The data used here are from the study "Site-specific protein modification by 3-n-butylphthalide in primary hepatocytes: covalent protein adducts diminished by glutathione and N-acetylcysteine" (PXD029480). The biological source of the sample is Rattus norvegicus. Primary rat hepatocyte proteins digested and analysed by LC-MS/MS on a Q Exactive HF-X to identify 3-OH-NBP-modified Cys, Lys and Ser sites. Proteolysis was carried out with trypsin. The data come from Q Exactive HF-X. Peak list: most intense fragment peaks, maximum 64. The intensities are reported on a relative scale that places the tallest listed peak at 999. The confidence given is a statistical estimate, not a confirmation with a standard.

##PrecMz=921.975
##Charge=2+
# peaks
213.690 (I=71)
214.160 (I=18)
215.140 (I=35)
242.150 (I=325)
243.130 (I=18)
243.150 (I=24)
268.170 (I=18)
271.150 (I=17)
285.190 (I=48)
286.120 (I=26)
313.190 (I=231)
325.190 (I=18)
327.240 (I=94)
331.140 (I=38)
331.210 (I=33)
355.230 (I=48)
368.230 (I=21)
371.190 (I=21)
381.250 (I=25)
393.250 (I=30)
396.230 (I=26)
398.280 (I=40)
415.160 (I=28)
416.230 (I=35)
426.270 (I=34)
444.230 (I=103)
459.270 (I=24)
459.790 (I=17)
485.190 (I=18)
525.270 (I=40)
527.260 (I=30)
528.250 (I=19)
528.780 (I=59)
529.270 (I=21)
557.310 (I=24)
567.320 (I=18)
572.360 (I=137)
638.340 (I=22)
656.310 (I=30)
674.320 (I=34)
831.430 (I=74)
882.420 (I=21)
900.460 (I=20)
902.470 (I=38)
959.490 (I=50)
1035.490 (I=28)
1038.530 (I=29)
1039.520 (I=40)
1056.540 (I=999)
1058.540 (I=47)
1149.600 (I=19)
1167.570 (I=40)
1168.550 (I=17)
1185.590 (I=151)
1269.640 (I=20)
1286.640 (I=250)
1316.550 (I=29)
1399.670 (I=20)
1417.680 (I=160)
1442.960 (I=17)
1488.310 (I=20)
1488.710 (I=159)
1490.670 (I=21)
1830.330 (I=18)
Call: IGAIAMTEPGAGSDLQGVR
How sure: 0.99
Modifications: none
Backbone bonds with an ion: 12 of 18
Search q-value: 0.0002
Observed mass: 1841.935 Da
Specificity: one end was not made by the enzyme
Order not fixed by the main ion series: I1-A3, G12-D14, G17-R19
Peak identities: b3 = 242.150; internal GAIA = 313.190; a4 = 327.240; y3 = 331.210; b4 = 355.230; b5 = 426.270; y4 = 459.270; y11^2+ = 528.780; b6 = 557.310; y5 = 572.360; y8 = 831.430; y9 = 902.470; y10 = 959.490; y11-H2O = 1038.530; y11-NH3 = 1039.520; y11 = 1056.540; y12-H2O = 1167.570; y12-NH3 = 1168.550; y12 = 1185.590; y13 = 1286.640; y14-H2O = 1399.670; y14 = 1417.680; y15 = 1488.710